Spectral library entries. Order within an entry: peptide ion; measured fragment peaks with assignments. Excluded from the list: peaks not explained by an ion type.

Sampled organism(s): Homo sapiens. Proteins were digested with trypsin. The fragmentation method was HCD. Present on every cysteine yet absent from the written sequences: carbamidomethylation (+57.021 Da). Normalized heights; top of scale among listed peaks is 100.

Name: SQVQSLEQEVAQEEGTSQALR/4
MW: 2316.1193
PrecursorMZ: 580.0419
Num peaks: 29
173.130 12 internal SL-28
175.120 26 y1
200.104 50 internal AQ
201.125 20 internal SL
216.099 95 b2
228.136 12 internal QV
240.099 35 internal EQ-18
258.110 47 internal EQ
288.204 13 y2
315.168 41 b3
329.146 14 internal AQE
357.700 22 y7-18^2+
359.242 28 y3
443.228 18 b4
487.301 18 y4
512.249 16 b5-18
530.260 29 b5
550.775 17 y10-18^2+
586.293 17 y11-18^2+
625.334 14 b6-18
643.345 13 b6
714.393 87 y7-18
732.405 12 y7
772.391 13 b7
843.437 89 y8-18
972.480 100 y9-18
1100.536 14 y10-18
1101.529 14 y10-17
1171.573 20 y11-18
Estimated probability: 0.99

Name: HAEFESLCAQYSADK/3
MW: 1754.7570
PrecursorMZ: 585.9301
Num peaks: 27
102.056 15 imm. E
110.072 46 imm. H
129.103 20 y1-18
133.044 100 imm. C(cam)
136.076 28 imm. Y
147.113 26 y1
200.104 19 internal AQ
204.081 17 internal CA-28
209.104 49 b2
232.076 15 internal CA
262.140 29 y2
320.137 18 b3-18
333.178 23 y3
338.146 21 b3
342.145 17 b6-18^2+
360.134 21 internal CAQ
420.210 51 y4
485.216 28 b4
583.274 61 y5
614.256 41 b5
694.307 26 y6-17
701.291 70 b6
711.333 29 y6
782.370 70 y7
796.368 24 b7-18
814.375 27 b7
942.401 63 y8
Estimated probability: 0.99

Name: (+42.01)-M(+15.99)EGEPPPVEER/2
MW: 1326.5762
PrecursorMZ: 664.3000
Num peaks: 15
175.119 4 y1
190.053 39 b1
255.097 2 b2-64
298.103 13 internal EGE-18
304.162 5 y2
316.113 10 internal EGE
319.095 8 b2
363.692 18 y6^2+
376.118 12 b3
412.219 39 y7^2+
629.323 12 y5
726.380 12 y6
823.431 100 y7
1009.493 4 y9
1138.536 9 y10
Estimated probability: 0.90

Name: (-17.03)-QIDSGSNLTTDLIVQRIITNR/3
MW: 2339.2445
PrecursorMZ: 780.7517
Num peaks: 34
175.071 13 internal DS-28
175.118 9 y1
185.055 8 internal DS-18
197.128 46 a2
203.065 11 internal DS
225.122 25 b2
340.149 24 b3
390.207 6 y3
409.170 13 b4-18
427.180 14 b4
466.191 19 b5-18
500.305 16 y8^2+
503.291 6 y4
553.223 6 b6-18
556.847 8 y9^2+
613.388 67 y10^2+
616.375 6 y5
670.901 13 y11^2+
721.424 37 y12^2+
763.442 6 y13-17^2+
771.948 100 y13^2+
798.357 8 b8
819.485 6 y14-18^2+
819.984 7 y14-17^2+
828.490 39 y14^2+
876.999 10 y15-17^2+
885.511 33 y15^2+
920.518 8 y16-17^2+
929.027 25 y16^2+
949.029 14 y17-17^2+
957.538 37 y17^2+
982.576 11 y8-17
992.548 6 y18-17^2+
1001.052 8 y18^2+
Estimated probability: 0.99

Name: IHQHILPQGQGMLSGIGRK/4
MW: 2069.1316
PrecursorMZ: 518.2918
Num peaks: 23
147.114 8 y1
223.156 9 a2
226.120 31 internal PQ
251.152 47 b2
266.125 16 internal HQ
283.143 16 internal PQG
360.236 23 y3
379.210 46 b3
468.221 17 internal PQGQG
473.320 8 y4
488.274 24 a4
516.269 58 b4
530.343 40 y5
601.358 17 a5
605.329 23 b11^2+
617.378 100 y6
629.354 46 b5
664.866 14 y13^2+
730.461 45 y7
742.438 54 b6
837.464 41 y16-18^2+
918.520 25 y9
1103.606 25 y11
Estimated probability: 0.99